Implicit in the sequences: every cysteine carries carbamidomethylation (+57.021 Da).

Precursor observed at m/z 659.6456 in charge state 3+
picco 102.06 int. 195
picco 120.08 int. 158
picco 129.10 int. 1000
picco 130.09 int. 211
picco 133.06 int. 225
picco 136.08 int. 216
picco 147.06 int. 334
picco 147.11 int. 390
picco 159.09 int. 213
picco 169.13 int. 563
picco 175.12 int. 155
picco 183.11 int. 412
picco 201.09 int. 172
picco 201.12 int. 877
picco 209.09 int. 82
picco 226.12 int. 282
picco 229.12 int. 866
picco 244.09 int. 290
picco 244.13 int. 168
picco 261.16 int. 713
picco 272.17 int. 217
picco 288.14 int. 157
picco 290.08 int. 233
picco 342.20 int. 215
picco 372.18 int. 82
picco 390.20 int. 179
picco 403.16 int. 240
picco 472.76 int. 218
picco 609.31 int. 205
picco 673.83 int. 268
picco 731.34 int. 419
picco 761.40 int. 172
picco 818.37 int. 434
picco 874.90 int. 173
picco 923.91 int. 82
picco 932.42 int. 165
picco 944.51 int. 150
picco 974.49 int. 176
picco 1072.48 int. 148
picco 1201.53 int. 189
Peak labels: 147.11 y1 +K, 261.16 y2 +N, 390.20 y3 +E, 944.51 y8, 472.76 y8²⁺, 609.31 y11²⁺ +GTD, 673.83 y12²⁺ +E, 731.34 y13²⁺ +D, 130.09 y1-NH3, 372.18 y3-H2O, 129.10 a1, 244.13 a2, 342.20 internal-VLE, 102.06 imm(E)
Ranked matches:
1. [+43.0058]-LDLMDEGTDARDVLENK | 90%
Modified residues: carbamylation on the N-terminus
Calculated monoisotopic mass: 1975.9157 Da
Explained intensity: 38%
Bond coverage: 7 of 16

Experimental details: Source organism: Homo sapiens. Sample conditions: run type: fraction series; material: post-mortem brain tissue; clinical group: dementia; fraction: ERLIC fraction 15. Digestion: trypsin. Ion dissociation was performed by HCD.